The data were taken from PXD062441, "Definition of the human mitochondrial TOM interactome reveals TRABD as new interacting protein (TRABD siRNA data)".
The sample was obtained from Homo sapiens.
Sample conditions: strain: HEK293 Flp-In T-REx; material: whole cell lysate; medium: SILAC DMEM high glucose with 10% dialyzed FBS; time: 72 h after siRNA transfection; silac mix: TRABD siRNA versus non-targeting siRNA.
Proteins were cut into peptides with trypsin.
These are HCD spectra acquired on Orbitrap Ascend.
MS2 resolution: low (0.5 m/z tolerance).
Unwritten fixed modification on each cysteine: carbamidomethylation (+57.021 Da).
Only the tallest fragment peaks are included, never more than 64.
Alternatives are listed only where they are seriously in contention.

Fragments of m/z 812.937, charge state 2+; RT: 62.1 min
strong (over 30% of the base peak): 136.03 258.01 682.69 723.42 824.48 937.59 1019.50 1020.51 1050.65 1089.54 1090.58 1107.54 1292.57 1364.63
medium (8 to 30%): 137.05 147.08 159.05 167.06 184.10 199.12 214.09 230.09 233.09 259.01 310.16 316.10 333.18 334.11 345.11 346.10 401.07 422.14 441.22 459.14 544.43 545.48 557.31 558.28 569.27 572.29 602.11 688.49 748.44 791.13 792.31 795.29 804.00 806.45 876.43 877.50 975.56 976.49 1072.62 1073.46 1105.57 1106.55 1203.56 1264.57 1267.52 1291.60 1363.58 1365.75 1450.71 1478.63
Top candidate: QMTDVLLTPATDALK(+8)
P(correct): 0.99
Other candidates: none in contention
Modified residues: a heavy SILAC label on K15 | Chemical formula: C64[13C]6H121N15[15N]2O24S | Theoretical neutral mass: 1623.8633 Da | Explained intensity: 22% | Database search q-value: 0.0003 | Protein match: Nuclear pore complex protein Nup93 (NUP93, Q8N1F7) | Position in protein: 229-243 | Organism: Homo sapiens | Observed mass: 1623.859 Da | Order not fixed by the main ion series: Q1-M2, T3-V5, P9-K15
Marked peaks: 723.42 -> y7 | 824.48 -> y8 | 937.59 -> y9 | 1050.65 -> y10 | 1365.75 -> y13 | 688.49 -> b6 | 806.45 -> y8-H2O | 459.14 -> b4-NH3 | 557.31 -> b5-H2O | 558.28 -> b5-NH3 | 333.18 -> a3 | 804.00 -> precursor-H2O 2+